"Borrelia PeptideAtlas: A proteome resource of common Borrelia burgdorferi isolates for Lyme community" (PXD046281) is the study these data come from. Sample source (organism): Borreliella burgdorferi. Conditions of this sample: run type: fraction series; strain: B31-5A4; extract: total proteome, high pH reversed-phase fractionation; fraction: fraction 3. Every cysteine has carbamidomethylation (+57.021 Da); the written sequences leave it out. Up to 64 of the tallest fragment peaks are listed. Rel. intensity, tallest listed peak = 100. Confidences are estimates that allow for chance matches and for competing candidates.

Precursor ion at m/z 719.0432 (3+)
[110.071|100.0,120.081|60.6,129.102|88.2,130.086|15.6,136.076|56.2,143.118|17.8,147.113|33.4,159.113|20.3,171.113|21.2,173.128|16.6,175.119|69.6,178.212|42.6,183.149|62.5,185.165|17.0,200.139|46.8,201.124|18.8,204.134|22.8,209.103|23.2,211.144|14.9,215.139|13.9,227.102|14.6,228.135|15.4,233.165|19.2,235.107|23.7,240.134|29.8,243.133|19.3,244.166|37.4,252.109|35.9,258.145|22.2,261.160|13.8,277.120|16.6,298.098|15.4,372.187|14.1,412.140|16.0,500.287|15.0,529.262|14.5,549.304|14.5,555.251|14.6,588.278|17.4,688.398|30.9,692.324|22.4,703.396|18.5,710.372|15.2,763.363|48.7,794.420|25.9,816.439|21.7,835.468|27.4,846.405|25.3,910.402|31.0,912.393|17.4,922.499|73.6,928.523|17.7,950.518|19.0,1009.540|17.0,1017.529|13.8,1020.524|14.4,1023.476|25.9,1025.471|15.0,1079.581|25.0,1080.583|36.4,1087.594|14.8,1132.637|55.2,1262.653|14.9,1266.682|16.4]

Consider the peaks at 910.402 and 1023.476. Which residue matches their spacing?
Observed difference: 113.074. Matching residue: leucine or isoleucine (L/I). Residue mass: 113.084.

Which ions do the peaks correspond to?
147.113: y1 | 204.134: y2 | 159.113: y3++ | 688.398: y7 | 835.468: y8 | 922.499: y9 | 1132.637: y11 | 529.262: b5 | 692.324: b6 | 763.363: b7 | 910.402: b8 | 1023.476: b9 | 129.102: y1-H2O | 130.086: y1-NH3 | 846.405: b8-CH4SO | 372.187: internal-TQAA | 120.081: Imm-F | 136.076: Imm-Y

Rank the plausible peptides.
N[Deamidated]GKDLYAM[Oxidation]LPISFTQAALGK - 99%

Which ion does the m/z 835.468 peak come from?
That's y8 at m/z 835.468, in other words the last 8 residues (FTQAALGK), charge 1+.

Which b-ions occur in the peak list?
b5, b6, b7, b8 and b9.

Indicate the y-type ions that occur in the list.
y1, y2, y3, y7, y8, y9 and y11.